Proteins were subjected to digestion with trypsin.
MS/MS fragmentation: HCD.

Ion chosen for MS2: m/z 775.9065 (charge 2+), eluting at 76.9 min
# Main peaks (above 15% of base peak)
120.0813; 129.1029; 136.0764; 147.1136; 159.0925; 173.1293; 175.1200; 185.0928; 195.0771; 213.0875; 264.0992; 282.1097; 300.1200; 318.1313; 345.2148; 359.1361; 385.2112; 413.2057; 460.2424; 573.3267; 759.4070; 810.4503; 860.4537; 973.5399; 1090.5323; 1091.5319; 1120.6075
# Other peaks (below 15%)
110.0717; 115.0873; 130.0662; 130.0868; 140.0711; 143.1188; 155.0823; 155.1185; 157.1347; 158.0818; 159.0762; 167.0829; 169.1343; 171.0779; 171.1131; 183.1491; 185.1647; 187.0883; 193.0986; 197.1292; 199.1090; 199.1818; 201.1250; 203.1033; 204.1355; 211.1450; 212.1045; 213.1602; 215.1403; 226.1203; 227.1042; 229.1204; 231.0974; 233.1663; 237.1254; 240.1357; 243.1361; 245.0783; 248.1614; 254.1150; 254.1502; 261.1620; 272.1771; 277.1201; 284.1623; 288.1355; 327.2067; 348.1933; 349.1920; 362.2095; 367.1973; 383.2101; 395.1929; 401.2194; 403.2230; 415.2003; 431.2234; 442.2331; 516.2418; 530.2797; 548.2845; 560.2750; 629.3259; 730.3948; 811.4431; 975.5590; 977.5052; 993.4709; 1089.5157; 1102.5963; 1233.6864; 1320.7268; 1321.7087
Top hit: ETSIFLTWIDPTK, 0.99
PTMs: none
Chemical formula: C73H111N15O22
Monoisotopic mass: 1549.8028 Da
Precursor error: -2.8 ppm
Bond coverage: 11 of 12
Precursor neutral mass: 1549.798 Da
Identified fragments: 120.0813 is imm(F), 129.1029 is y(1)-H2O, 130.0868 is y(1)-NH3, 147.1136 is y(1), 159.0925 is imm(W), 171.1131 is internal-PT-CO, 173.1293 is internal-SI-CO, 197.1292 is internal-LT-H2O, 199.1090 is internal-PT, 201.1250 is internal-SI, 203.1033 is a(2), 213.0875 is b(2)-H2O, 215.1403 is internal-LT, 229.1204 is internal-ID, 231.0974 is b(2), 233.1663 is internal-IF-CO, 248.1614 is y(2), 261.1620 is internal-IF, 288.1355 is internal-TW, 300.1200 is b(3)-H2O, 318.1313 is b(3), 327.2067 is y(3)-H2O, 345.2148 is y(3), 348.1933 is internal-SIF, 362.2095 is internal-FLT, 383.2101 is internal-LTW-H2O, 401.2194 is internal-LTW, 413.2057 is b(4)-H2O, 415.2003 is internal-WID, 442.2331 is y(4)-H2O, 460.2424 is y(4), 560.2750 is b(5)-H2O, 573.3267 is y(5), 759.4070 is y(6), 860.4537 is y(7), 973.5399 is y(8), 1102.5963 is y(9)-H2O, 1120.6075 is y(9), 1233.6864 is y(10), 1320.7268 is y(11)